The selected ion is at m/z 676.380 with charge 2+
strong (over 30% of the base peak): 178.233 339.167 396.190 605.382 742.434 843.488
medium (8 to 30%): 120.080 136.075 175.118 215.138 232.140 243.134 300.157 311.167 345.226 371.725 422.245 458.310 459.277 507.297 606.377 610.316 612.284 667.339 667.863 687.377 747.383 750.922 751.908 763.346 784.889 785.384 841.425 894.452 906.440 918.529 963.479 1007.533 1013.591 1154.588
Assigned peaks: imm. F (120.08), y1 (175.12), IT internal (215.14), y2 (232.14), a3 (311.17), b3 (339.17), y3 (345.23), y6 2+ (371.73), b4 (396.19), y7 2+ (422.25), y4 (458.31), y9 2+ (507.30), y5 (605.38), b6 (610.32), precursor-NH3 2+ (667.86), y6 (742.43), b7 (747.38), y7 (843.49), b8 (894.45), b9 (1007.53), y9 (1013.59)
Proposed sequence: (pyro)-QNLGITHFIIGR - 99%
Modified residues: cyclisation to pyroglutamate on the N-terminus; Theoretical neutral mass: 1350.7408 Da; Backbone bonds with an ion: 9 of 11; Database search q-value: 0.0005; Precursor neutral mass: 1350.745 Da

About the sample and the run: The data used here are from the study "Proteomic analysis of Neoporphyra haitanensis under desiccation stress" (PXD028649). The sample was taken from Pyropia haitanensis. Recorded for this sample: material: thalli; treatment: desiccation to 5% relative water content. The digest was prepared with trypsin. Precursors were fragmented using HCD; instrument: Orbitrap Fusion Lumos.